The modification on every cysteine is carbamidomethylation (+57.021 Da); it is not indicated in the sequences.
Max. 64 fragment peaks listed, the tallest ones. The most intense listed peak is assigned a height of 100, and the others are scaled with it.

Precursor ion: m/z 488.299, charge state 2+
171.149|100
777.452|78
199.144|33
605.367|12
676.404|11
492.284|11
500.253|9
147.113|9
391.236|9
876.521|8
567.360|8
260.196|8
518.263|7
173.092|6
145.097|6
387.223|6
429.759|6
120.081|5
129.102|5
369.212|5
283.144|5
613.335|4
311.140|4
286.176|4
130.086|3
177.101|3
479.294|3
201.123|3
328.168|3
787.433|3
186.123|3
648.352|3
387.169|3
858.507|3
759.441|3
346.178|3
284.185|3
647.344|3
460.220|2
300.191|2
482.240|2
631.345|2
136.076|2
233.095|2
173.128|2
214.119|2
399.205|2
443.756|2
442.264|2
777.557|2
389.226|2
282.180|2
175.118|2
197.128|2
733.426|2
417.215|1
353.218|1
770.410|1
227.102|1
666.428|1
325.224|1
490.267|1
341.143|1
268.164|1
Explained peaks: 129.102 y1-H2O | 130.086 y1-NH3 | 145.097 internal TA-CO | 147.113 y1 | 171.149 a2 | 173.092 internal TA | 173.128 internal VT-CO | 199.144 b2 | 201.123 internal VT | 233.095 internal TM | 260.196 y2 | 268.164 internal TAL-H2O | 282.180 b3-H2O | 286.176 internal TAL | 300.191 b3 | 328.168 internal LTM-H2O | 346.178 internal LTM | 353.218 b4-H2O | 387.223 internal TALT | 389.226 y7²⁺ | 391.236 y3 | 417.215 internal ALTM | 429.759 y8-H2O²⁺ | 479.294 parent-H2O²⁺ | 492.284 y4 | 605.367 y5 | 676.404 y6 | 759.441 y7-H2O | 777.452 y7 | 858.507 y8-H2O | 876.521 y8
Putative peptide: VVTALTMLK
P(correct): 0.99
Could also be: none in contention
Modified residues: none; Chemical formula: C44H82N10O12S; Calculated monoisotopic mass: 974.5834 Da; Source protein: Proteasome subunit beta (AXG93_4773s1480, A0A176WJY4); Residues whose order the peaks leave open: none

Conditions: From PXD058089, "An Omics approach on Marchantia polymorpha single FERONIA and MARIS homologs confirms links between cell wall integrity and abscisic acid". The sample under study is from Marchantia polymorpha. Recorded for this sample: run type: fraction series; material: thallus with rhizoids; pooled conditions: Tak-1, Tak-2, Mpfer-1, Mpmri-1; extract: strong cation exchange fractionation; fraction: SCX fraction 7. For digestion, trypsin was used. Fragmentation was carried out by HCD, with Q Exactive Plus as the instrument.